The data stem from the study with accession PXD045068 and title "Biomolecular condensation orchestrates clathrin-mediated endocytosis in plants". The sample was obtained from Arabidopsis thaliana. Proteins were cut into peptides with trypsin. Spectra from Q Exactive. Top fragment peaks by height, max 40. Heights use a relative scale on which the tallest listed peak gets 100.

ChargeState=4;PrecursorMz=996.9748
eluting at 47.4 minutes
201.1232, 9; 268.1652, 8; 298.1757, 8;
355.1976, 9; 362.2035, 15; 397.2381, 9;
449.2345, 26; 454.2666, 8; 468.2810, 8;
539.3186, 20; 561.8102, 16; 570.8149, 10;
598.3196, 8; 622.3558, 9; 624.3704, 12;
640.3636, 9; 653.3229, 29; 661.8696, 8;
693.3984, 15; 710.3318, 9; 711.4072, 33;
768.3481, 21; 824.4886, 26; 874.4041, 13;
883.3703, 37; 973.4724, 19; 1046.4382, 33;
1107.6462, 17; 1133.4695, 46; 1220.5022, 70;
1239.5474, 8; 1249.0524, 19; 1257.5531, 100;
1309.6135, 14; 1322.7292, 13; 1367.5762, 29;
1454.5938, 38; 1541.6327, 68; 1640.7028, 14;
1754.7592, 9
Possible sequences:
* ISPVAATAISTIQSMPLSGFGNSNVSSFSSYDDGFSSQK 0.99
Modified residues: none
Formula: C173H266N44O62S
Theoretical neutral mass: 3983.8735 Da
Bonds covered: 22 of 38
Annotated peaks:
201.1232, 9 "b2"; 268.1652, 8 "internal-PVA"; 298.1757, 8 "b3";
355.1976, 9 "internal-SPVA"; 362.2035, 15 "y3"; 397.2381, 9 "b4";
449.2345, 26 "y4"; 454.2666, 8 "none"; 468.2810, 8 "b5";
539.3186, 20 "b6"; 561.8102, 16 "none"; 570.8149, 10 "none";
598.3196, 8 "none"; 622.3558, 9 "b7-H2O"; 624.3704, 12 "none";
640.3636, 9 "b7"; 653.3229, 29 "y6"; 661.8696, 8 "none";
693.3984, 15 "b8-H2O"; 710.3318, 9 "none"; 711.4072, 33 "b8";
768.3481, 21 "y7"; 824.4886, 26 "b9"; 874.4041, 13 "none";
883.3703, 37 "y8"; 973.4724, 19 "none"; 1046.4382, 33 "y9";
1107.6462, 17 "b12-H2O"; 1133.4695, 46 "y10"; 1220.5022, 70 "y11";
1239.5474, 8 "none"; 1249.0524, 19 "y24-NH3++"; 1257.5531, 100 "y24++";
1309.6135, 14 "none"; 1322.7292, 13 "b14-H2O"; 1367.5762, 29 "y12";
1454.5938, 38 "y13"; 1541.6327, 68 "y14"; 1640.7028, 14 "y15";
1754.7592, 9 "y16"